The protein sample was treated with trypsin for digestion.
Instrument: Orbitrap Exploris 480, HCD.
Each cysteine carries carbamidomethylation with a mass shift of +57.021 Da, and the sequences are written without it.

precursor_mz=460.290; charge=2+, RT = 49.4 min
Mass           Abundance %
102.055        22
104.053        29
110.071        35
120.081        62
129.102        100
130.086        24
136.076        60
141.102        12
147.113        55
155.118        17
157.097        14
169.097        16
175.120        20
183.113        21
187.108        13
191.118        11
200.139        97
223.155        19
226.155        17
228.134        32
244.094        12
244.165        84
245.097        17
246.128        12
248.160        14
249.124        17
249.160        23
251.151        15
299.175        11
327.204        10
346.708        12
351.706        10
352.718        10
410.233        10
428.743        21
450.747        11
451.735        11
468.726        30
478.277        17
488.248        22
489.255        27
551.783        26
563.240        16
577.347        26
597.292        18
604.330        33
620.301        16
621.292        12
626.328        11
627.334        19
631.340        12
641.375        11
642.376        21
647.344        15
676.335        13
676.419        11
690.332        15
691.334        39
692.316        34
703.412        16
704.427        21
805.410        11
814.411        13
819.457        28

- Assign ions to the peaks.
  y1 (147.113) | y2 (244.165) | b2 (251.151) | b4 (478.277) | b5 (577.347) | b6 (676.419) | y1-H2O (129.102) | y1-NH3 (130.086) | y2-H2O (226.155) | a2 (223.155) | imm. H (110.071)

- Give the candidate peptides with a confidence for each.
  HINLVVPK, near certain, 99%

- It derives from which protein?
  Lipid A export ATP-binding/permease protein MsbA (msbA, A0A6N2X186, Bacteroides intestinalis), residues 393 to 400; number of other genes with the same peptide: 4.

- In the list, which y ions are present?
  y1 and y2.